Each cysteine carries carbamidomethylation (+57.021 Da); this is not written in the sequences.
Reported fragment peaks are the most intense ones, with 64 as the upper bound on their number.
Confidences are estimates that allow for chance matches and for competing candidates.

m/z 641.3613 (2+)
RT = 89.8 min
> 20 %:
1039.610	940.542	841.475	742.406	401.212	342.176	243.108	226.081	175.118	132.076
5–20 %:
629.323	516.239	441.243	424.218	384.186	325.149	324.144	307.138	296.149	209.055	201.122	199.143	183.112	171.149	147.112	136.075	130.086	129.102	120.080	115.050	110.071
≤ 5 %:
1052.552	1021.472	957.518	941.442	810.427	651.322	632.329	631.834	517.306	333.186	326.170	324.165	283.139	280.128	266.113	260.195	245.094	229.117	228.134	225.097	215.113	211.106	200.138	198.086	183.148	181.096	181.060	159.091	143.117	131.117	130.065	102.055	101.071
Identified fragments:
175.118	y1 +R
401.212	y3 +PE
516.239	y4 +D
629.323	y5 +L
742.406	y6 +L
841.475	y7 +V
940.542	y8 +V
1039.610	y9 +V
243.108	b2 +NQ
342.176	b3 +V
441.243	b4 +V
384.186	y3-NH3
225.097	b2-H2O
226.081	b2-NH3
324.165	b3-H2O
325.149	b3-NH3
424.218	b4-NH3
215.113	a2
171.149	int. VV-CO
199.143	int. VV
200.138	int. QV-CO
201.122	int. LD-CO
228.134	int. QV
229.117	int. LD
326.170	int. LDP
101.071	Imm-Q
102.055	Imm-E
Assignment: NQVVVLLDPER [0.99]
Modified residues: none | Error: -0.6 ppm | Backbone bonds with an ion: 8 of 10 | Neutral mass: 1280.708 Da

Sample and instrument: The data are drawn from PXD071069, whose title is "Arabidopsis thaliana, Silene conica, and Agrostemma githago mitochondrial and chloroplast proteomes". Sample conditions: organism: Arabidopsis thaliana; strain: Col-0; material: purified chloroplasts from rosette leaves; time: about 9 weeks after sowing; medium: potting mix, short day (10 h light); extract: PreOmics iST lysis, S-trap tryptic digest. The protein sample was treated with trypsin for digestion. The mass spectrometer used was Q Exactive HF, with HCD as the fragmentation method.